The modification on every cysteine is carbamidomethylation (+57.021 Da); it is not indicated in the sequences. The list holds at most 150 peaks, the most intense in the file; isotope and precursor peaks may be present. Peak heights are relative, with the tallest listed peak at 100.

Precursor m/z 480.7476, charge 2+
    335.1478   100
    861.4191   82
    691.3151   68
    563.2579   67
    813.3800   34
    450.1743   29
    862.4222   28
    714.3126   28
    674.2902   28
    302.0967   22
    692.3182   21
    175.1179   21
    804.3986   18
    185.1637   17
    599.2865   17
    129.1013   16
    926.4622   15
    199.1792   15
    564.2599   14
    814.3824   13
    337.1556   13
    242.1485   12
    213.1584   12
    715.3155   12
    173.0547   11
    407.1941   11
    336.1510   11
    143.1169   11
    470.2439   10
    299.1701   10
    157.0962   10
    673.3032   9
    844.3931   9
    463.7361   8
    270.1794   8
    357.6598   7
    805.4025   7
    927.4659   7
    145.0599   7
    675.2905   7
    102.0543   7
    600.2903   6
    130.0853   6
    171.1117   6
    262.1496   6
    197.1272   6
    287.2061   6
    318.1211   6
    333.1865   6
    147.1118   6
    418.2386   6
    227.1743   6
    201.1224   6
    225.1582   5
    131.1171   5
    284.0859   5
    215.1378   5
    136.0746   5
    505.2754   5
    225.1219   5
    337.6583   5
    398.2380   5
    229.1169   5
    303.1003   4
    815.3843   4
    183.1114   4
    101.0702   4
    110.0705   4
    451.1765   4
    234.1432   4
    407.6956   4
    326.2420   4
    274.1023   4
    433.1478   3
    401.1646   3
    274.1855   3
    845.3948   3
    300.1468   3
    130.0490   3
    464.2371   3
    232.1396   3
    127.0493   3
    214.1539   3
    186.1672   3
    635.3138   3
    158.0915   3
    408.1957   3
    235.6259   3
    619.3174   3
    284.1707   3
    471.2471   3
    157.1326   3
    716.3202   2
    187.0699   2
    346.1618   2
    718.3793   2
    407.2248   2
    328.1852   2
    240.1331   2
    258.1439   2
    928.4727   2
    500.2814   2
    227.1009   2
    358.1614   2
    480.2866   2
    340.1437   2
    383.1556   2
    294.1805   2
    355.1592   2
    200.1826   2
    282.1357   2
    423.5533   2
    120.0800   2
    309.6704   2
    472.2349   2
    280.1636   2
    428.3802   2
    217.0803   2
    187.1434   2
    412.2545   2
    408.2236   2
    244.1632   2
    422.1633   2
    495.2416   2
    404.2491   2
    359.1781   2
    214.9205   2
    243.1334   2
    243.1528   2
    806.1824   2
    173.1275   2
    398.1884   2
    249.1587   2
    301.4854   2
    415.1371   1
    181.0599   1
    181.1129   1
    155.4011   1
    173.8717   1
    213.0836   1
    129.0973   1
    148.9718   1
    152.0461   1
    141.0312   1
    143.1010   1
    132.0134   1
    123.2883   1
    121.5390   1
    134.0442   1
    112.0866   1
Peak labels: y2 335.15; y7 861.42; y5 691.32; y4 563.26; y3 450.17; y7 isotope 862.42; y5-NH3 674.29; y5 isotope 692.32; y1 175.12; y6 804.40; a2 129.10; y4 isotope 564.26; y5-H2O^2+ 337.16; LQ internal 242.15; y2 isotope 336.15; GL-CO internal 143.12; GLQ internal 299.17; b2 157.10; y5-H2O 673.30; y7-NH3 844.39; b3 270.18; y6 isotope 805.40; y5-NH3 isotope 675.29; GL internal 171.11; y2-NH3 318.12; LD-CO internal 201.12; y5-H2O^2+ isotope 337.66; b4 398.24; LD internal 229.12; imm Q 101.07; y3 isotope 451.18; y3-NH3 433.15; y7-NH3 isotope 845.39; LQ-CO internal 214.15; y1-NH3 158.09; y5^2+ 346.16; y4^2+ 282.14; parent-NH3^2+ 472.23; GLQL internal 412.25; LQ internal isotope 243.15; imm R-NH3 112.09
Interpretation: VGLQLDCR
Estimated probability: 99%
Lower-ranked matches: none in contention
PTMs: only the fixed ones | Formula: C39H69N13O13S | Calculated mass: 959.4859 Da | Precursor error: -5.4 ppm | Bonds covered: 7 of 7 | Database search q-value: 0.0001

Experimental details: Protease: trypsin. MS2 spectra: HCD, acquired on Orbitrap Fusion Lumos.